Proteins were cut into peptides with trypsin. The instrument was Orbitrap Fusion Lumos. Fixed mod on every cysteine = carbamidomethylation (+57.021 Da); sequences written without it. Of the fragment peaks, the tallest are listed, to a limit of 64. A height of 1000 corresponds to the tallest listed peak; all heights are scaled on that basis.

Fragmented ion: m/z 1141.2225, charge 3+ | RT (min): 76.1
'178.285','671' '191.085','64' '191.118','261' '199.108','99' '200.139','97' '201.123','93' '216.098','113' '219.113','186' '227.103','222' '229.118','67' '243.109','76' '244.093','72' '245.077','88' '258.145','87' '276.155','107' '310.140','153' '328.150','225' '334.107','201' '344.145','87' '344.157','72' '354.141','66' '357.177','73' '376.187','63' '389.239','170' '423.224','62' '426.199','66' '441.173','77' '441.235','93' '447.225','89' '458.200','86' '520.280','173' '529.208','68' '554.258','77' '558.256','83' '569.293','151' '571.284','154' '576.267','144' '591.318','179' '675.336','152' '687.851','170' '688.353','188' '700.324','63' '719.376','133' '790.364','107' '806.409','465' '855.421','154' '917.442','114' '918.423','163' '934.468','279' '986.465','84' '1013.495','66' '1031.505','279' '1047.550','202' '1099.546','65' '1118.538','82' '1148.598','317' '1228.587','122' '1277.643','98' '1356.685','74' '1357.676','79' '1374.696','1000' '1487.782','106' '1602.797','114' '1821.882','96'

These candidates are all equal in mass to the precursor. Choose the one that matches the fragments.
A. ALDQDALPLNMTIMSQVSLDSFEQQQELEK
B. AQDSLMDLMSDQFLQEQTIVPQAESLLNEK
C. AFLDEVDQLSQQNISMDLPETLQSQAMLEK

C

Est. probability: 0.99
Fragment annotation: 276.155 [y2]; 389.239 [y3]; 520.280 [y4]; 591.318 [y5]; 719.376 [y6]; 806.409 [y7]; 934.468 [y8]; 1047.550 [y9]; 1148.598 [y10]; 1277.643 [y11]; 1374.696 [y12]; 687.851 [y12 2+]; 1487.782 [y13]; 1602.797 [y14]; 219.113 [b2]; 447.225 [b4]; 576.267 [b5]; 675.336 [b6]; 790.364 [b7]; 918.423 [b8]; 1031.505 [b9]; 1118.538 [b10]; 258.145 [y2-H2O]; 917.442 [y8-NH3]; 1356.685 [y12-H2O]; 1357.676 [y12-NH3]; 558.256 [b5-H2O]; 1013.495 [b9-H2O]; 1228.587 [b11-H2O]; 191.118 [a2]; 199.108 [internal PE-CO]; 201.123 [internal LS]; 216.098 [internal SQ]; 227.103 [internal PE]; 229.118 [internal LD]; 243.109 [internal QN]; 244.093 [internal DQ]; 245.077 [internal DE]; 310.140 [internal PET-H2O]; 328.150 [internal PET]; 334.107 [internal SMD]; 344.145 [internal DEV]; 344.157 [internal SQQ]; 357.177 [internal DQL]; 376.187 [internal FLD]; 441.235 [internal LPET]; 458.200 [internal SQQN]; 569.293 [internal PETLQ]; 688.353 [y12 2+ iso1]